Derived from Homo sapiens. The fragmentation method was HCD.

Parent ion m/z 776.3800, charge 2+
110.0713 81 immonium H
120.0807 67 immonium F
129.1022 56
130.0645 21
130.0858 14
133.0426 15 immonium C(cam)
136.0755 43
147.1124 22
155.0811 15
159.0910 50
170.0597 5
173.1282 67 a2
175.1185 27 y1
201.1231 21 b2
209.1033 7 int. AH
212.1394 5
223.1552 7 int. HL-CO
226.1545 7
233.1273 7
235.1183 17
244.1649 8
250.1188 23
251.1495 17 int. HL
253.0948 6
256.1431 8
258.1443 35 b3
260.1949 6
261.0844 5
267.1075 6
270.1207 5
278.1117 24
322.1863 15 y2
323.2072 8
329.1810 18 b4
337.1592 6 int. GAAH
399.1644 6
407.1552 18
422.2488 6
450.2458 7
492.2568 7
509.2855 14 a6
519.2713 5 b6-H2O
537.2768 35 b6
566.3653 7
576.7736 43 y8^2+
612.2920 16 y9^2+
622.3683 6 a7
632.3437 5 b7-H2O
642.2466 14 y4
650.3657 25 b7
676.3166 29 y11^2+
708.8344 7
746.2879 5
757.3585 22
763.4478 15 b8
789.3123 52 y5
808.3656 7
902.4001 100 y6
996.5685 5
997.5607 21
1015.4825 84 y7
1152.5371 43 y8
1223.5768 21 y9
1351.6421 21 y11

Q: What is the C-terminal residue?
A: Arginine, symbol R.

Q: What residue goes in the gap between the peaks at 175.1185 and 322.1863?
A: The spacing of 147.0678 matches phenylalanine (F), whose residue mass is 147.0684.

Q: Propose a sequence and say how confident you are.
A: SIGAAHLIFC(+57.02)C(+57.02)FR - 99%

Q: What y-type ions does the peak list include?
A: y1, y2, y4, y5, y6, y7, y8, y9 and y11.